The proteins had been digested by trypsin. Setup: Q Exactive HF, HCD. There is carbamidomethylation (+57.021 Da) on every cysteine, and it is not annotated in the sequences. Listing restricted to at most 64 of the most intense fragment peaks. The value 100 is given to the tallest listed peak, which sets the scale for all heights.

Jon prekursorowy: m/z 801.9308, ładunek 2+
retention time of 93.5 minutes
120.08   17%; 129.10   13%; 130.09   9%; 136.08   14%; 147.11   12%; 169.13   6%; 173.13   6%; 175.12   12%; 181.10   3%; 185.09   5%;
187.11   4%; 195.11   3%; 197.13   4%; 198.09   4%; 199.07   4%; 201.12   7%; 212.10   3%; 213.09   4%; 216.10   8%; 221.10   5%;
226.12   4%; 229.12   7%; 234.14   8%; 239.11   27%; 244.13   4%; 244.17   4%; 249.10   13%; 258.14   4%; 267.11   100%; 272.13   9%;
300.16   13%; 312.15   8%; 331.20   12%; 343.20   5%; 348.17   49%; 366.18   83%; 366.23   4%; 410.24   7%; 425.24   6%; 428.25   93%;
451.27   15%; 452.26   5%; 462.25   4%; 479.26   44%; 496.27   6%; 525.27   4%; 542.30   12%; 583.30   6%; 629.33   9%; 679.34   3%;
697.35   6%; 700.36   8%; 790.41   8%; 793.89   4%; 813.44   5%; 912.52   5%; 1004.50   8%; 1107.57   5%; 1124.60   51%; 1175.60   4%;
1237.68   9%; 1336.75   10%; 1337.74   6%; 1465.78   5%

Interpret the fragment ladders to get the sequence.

In neutral form, the 2+ precursor at m/z 801.9308 has a mass of 1601.847 Da.

For the y series, read from the C-terminus and start from water plus a proton (19.018):
y1 147.11: +128.09 = K
y2 234.14: +87.03 = S
y3 331.20: +97.06 = P
y4 428.25: +97.05 = P
y5 542.30: +114.05 = N
y6 629.33: +87.03 = S
y7 700.36: +71.03 = A
y8 813.44: +113.08 = L/I
y9 912.52: +99.08 = V
y11 1124.60: +212.08 = a gap, perhaps D + P
y12 1237.68: +113.08 = L/I
y13 1336.75: +99.07 = V
y14 1465.78: +129.03 = E
What remains between the final y ion and the whole peptide (MH+)? 137.07 = H

The b ladder begins at 1.007 (a proton) and is read from the N-terminus:
b2 267.11: +266.10 = a gap, perhaps E + H
b3 366.18: +99.07 = V
b4 479.26: +113.08 = L/I
b? 790.41: +311.15 = a gap, left open
b? 1175.60: +385.19 = a gap, left open

Combined: HEVL[212.08 Da]VLASNPPSK. These steps give only the mass of each gap. I and L are not distinguished.

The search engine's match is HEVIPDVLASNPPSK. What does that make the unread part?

Gap 212.08 -> PD (212.080)
Peptide mass: 1601.841 Da (calculated).

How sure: 99%
Peak annotations:
129.10  y1-H2O
130.09  y1-NH3
147.11  y1
185.09  internal PS
195.11  internal PP
201.12  internal EV-CO
212.10  internal NP
213.09  internal PD
229.12  internal EV
234.14  y2
239.11  a2
249.10  b2-H2O
267.11  b2
312.15  internal PDV
331.20  y3
348.17  b3-H2O
366.18  b3
410.24  y4-H2O
425.24  internal VIPD
428.25  y4
451.27  a4
452.26  b8(2+)
479.26  b4
496.27  internal PDVLA
525.27  y5-NH3
542.30  y5
629.33  y6
700.36  y7
790.41  b7
813.44  y8
912.52  y9
1107.57  y11-NH3
1124.60  y11
1175.60  b11
1237.68  y12
1336.75  y13
1465.78  y14